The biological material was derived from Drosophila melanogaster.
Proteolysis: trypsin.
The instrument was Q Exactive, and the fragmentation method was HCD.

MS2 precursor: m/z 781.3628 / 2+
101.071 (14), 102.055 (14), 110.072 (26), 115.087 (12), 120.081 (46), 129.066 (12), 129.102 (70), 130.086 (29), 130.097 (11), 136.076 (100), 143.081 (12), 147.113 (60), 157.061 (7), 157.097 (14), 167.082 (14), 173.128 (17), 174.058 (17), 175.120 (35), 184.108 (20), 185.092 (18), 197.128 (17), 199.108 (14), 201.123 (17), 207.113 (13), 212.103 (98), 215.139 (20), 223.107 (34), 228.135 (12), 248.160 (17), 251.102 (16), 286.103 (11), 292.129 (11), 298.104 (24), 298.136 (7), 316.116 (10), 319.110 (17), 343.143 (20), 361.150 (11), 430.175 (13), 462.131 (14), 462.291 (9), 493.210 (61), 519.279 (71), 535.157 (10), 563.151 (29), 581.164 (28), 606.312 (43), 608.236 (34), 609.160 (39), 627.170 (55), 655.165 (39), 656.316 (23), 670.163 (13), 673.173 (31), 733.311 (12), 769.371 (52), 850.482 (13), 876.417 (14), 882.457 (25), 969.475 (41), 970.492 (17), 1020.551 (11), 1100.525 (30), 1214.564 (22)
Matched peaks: y1 +K at 147.113 | y2 +T at 248.160 | y5 +PSS at 519.279 | y6 +S at 606.312 | y7 +Y at 769.371 | y8 +I at 882.457 | y9 +S at 969.475 | y10 +M at 1100.525 | y11 +N at 1214.564 | y12++ +P at 656.316 | b2 +YS at 251.102 | y1-H2O at 129.102 | y1-NH3 at 130.086 | a2 at 223.107 | int(PNM) at 343.143 | int(SPNM) at 430.175 | immonium Y at 136.076
Likeliest peptide: YSPNMSIYSPSSTK, 0.99
Bond coverage: 10 of 13 | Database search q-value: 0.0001 | Measured neutral mass: 1560.711 Da